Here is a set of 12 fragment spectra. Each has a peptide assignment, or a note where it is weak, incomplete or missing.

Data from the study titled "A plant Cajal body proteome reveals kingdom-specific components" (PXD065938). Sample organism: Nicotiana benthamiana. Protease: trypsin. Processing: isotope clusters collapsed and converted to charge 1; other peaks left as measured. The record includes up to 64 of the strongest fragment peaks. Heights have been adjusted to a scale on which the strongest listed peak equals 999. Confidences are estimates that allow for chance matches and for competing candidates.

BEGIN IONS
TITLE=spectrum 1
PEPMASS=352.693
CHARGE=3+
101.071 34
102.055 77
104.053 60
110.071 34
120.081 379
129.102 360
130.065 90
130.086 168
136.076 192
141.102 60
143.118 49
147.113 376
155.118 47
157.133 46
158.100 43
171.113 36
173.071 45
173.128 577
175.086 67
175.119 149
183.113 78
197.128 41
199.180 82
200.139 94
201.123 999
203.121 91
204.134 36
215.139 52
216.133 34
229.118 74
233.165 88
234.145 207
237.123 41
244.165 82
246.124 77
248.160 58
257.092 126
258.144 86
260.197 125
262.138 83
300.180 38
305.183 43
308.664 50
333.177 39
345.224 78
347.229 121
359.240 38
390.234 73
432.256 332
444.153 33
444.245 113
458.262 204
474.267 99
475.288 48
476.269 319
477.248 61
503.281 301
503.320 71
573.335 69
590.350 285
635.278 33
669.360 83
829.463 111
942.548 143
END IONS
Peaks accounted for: nothing assigned
Peptide call: not identified

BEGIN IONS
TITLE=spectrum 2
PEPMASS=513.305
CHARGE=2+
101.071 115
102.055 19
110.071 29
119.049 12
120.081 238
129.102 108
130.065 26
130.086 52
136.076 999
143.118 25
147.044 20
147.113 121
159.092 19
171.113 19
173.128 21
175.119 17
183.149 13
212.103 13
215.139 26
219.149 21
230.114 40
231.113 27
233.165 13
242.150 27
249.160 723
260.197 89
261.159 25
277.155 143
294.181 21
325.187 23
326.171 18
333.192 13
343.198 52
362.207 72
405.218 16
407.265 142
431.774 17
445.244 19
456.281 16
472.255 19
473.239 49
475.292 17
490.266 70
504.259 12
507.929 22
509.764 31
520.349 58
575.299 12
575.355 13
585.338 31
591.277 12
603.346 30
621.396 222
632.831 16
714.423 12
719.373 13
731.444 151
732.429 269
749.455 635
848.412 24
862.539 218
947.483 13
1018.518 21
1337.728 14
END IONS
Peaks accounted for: 147.11: y1 +K, 260.20: y2 +I, 407.27: y3 +F, 520.35: y4 +L, 621.40: y5 +T, 749.46: y6 +Q, 862.54: y7 +L, 431.77: y7++, 277.16: b2 +YL, 405.22: b3 +Q, 129.10: y1-H2O, 130.09: y1-NH3, 731.44: y6-H2O, 732.43: y6-NH3, 249.16: a2, 212.10: int(QT-H2O), 215.14: int(TL), 230.11: int(QT), 233.17: int(LF-CO), 242.15: int(LQ), 261.16: int(LF), 325.19: int(LQT-H2O), 343.20: int(LQT), 362.21: int(TLF), 456.28: int(LQTL), 475.29: int(TLFI), 490.27: int(QTLF), 101.07: Q immonium, 120.08: F immonium, 136.08: Y immonium
Peptide call: YLQTLFIK
Probability correct: 0.98
Residues whose order the peaks leave open: none

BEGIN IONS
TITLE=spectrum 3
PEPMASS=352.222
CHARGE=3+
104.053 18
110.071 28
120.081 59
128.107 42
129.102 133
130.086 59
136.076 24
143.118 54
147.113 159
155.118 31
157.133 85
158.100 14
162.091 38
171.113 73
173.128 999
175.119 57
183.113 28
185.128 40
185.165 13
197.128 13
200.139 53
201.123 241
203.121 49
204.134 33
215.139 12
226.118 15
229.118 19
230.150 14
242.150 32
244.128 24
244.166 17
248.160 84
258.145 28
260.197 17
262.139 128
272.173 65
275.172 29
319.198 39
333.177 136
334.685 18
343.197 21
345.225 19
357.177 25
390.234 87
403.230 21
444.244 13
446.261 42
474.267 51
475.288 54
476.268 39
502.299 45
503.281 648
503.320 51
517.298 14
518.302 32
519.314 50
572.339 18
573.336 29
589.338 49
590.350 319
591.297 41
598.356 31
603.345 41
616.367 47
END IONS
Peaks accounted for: nothing assigned
Peptide call: unassigned

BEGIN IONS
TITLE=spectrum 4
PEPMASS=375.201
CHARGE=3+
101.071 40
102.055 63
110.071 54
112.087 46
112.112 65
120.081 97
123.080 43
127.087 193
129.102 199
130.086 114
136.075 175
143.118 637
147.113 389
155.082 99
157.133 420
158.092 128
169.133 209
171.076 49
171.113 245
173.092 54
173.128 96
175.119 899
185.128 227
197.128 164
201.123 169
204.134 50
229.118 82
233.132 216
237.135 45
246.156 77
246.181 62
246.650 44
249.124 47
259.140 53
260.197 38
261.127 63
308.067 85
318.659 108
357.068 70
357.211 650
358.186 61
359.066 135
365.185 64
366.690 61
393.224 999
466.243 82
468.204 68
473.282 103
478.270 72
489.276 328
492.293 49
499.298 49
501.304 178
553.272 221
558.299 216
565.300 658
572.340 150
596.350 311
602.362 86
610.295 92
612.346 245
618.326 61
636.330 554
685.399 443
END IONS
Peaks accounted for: nothing assigned
Peptide call: unidentified

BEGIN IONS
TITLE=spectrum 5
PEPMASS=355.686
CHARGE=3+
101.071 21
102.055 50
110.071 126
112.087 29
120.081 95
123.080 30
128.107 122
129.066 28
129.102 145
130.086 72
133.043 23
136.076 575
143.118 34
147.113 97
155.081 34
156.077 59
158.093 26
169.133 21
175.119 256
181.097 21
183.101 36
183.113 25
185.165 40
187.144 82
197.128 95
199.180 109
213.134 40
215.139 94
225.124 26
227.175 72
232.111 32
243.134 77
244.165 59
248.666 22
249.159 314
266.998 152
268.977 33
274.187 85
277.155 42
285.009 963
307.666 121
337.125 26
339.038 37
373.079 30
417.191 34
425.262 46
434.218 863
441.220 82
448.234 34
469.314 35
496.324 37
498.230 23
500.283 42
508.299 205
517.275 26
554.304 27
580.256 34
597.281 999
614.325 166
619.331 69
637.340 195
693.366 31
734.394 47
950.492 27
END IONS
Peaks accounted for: nothing assigned
Peptide call: none found

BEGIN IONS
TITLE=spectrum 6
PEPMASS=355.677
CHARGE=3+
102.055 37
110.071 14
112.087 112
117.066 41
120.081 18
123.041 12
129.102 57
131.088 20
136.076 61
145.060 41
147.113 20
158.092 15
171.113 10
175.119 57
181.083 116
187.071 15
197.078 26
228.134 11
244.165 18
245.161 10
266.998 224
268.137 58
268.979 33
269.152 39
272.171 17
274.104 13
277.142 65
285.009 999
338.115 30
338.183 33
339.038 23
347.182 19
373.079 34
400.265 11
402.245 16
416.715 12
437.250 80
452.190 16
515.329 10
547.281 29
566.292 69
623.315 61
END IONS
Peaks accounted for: nothing assigned
Peptide call: no peptide assigned

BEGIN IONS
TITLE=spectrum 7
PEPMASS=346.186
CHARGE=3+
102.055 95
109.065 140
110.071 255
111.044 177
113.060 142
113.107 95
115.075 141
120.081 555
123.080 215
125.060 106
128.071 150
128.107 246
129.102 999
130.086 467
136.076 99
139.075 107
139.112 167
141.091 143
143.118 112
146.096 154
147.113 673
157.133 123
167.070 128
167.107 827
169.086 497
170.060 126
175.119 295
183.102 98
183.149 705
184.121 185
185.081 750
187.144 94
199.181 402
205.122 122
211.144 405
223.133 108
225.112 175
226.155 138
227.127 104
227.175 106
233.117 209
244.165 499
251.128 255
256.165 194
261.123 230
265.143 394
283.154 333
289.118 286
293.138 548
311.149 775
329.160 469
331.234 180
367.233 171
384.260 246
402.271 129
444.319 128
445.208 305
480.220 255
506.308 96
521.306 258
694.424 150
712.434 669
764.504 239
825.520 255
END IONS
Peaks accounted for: nothing assigned
Peptide call: unassigned

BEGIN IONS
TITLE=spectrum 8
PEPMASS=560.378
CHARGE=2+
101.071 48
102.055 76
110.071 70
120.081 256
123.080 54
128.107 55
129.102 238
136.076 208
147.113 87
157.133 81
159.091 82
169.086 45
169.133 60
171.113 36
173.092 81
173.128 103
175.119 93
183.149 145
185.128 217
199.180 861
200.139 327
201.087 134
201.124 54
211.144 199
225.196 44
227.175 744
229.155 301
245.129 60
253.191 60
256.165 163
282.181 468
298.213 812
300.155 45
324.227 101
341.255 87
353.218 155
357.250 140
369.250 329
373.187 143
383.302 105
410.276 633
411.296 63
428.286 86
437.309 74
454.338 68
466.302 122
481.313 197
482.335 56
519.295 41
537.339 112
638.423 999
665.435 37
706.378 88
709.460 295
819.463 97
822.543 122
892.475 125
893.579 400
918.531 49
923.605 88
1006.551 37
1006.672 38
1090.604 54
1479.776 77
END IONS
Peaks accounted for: nothing assigned
Peptide call: no confident match

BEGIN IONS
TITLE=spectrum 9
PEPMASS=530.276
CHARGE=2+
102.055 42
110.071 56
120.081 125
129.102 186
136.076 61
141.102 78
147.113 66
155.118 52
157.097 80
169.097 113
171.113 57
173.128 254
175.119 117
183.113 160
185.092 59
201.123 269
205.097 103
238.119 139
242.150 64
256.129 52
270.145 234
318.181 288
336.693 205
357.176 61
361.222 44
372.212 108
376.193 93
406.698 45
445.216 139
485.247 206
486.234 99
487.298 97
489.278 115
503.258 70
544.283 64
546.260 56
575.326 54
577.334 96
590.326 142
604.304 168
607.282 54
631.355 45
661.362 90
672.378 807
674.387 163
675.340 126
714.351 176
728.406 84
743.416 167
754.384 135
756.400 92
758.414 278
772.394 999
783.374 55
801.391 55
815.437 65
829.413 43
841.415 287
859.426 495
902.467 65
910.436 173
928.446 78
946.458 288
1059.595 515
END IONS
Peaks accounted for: nothing assigned
Peptide call: not identified

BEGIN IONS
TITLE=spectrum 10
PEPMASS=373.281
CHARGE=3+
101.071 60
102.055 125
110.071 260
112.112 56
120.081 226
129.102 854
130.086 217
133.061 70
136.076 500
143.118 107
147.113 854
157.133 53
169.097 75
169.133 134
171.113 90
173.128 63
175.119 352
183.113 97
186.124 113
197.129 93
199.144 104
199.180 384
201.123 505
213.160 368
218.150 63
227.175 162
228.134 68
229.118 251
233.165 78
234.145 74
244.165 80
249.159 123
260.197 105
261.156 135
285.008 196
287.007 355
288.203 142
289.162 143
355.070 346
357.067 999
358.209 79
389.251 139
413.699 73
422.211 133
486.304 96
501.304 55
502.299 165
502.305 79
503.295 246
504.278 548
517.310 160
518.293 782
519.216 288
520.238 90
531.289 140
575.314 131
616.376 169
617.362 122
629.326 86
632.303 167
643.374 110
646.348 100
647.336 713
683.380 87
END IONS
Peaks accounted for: nothing assigned
Peptide call: unassigned

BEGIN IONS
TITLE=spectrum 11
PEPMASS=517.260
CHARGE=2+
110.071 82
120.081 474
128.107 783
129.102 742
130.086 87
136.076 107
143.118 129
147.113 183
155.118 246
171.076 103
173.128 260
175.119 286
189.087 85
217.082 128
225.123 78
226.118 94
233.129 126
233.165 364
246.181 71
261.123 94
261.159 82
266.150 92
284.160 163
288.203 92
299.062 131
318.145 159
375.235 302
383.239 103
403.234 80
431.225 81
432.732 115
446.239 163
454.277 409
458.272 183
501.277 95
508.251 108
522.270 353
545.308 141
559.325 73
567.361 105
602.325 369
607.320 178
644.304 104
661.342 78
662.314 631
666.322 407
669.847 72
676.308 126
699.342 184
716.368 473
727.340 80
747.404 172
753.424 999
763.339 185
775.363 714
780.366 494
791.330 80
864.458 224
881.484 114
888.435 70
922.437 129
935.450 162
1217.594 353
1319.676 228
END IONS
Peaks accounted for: nothing assigned
Peptide call: no confident match

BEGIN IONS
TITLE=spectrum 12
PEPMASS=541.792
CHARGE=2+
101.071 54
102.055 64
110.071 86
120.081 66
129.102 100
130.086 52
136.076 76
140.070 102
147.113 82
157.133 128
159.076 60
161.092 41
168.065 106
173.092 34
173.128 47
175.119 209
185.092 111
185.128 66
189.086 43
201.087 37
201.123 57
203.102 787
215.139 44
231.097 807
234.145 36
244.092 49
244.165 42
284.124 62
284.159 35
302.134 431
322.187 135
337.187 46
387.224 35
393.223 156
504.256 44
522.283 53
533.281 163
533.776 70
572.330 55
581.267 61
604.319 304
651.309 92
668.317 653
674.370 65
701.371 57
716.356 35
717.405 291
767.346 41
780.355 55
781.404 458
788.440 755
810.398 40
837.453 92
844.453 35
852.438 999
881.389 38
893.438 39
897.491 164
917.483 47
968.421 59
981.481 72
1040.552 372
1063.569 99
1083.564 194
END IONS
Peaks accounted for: 175.12: y1 +R, 322.19: y2 +F, 572.33: y4 +HI, 701.37: y5 +E, 897.49: y7 +PV, 101.07: a1, 533.28: prec-NH3++, 102.06: E immonium, 110.07: H immonium, 120.08: F immonium
Peptide call: QGPVEHIFR
Probability correct: 0.90
Residues whose order the peaks leave open: Q1-G2, P3-V4, H6-I7